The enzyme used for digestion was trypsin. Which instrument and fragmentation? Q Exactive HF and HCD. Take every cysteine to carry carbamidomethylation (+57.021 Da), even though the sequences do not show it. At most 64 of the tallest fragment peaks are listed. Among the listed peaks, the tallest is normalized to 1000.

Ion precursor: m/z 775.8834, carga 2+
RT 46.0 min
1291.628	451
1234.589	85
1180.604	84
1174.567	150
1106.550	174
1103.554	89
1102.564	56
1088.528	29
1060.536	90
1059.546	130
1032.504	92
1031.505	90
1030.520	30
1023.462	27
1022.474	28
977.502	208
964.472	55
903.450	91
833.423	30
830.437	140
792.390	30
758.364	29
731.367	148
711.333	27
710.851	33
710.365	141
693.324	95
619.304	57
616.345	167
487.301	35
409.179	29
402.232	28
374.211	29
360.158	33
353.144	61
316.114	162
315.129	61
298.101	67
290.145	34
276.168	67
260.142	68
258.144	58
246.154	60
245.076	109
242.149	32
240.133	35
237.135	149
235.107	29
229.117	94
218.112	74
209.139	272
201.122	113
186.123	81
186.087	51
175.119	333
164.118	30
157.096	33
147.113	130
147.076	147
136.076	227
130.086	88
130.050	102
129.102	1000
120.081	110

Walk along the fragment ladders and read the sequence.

Since the precursor at m/z 775.8834 has charge 2+, its neutral mass is 1549.752 Da.

y ladder from the C-terminus, baseline water + proton = 19.018:
y1 175.119: +156.101 = R
y2 246.154: +71.035 = A
y3 374.211: +128.057 = Q
y4 487.301: +113.090 = L/I
y5 616.345: +129.044 = E
y6 731.367: +115.022 = D
y7 830.437: +99.070 = V
y8 977.502: +147.065 = F
y9 1106.550: +129.048 = E
y10 1234.589: +128.039 = Q
y11 1291.628: +57.039 = G
From the final y ion to the full peptide (MH+): 259.13 = a gap that could be K + M

These singly charged ions give only part of the sequence: [gap 259.13]GQEFVDELQAR. Mass does not tell L from I, so L stands for either.

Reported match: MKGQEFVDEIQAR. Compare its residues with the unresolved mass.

MK accounts for the 259.13 gap (calc. 259.135).
Whole peptide: calculated 1549.756 Da, measured 1549.752.

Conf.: firm, 99%
Fragment ions: 120.081 imm. F | 175.119 y_1 | 246.154 y_2 | 260.142 b_2 | 315.129 int. GQE | 374.211 y_3 | 487.301 y_4 | 616.345 y_5 | 710.365 y_12++ | 731.367 y_6 | 830.437 y_7 | 977.502 y_8 | 1088.528 y_9-H2O | 1106.550 y_9 | 1234.589 y_10 | 1291.628 y_11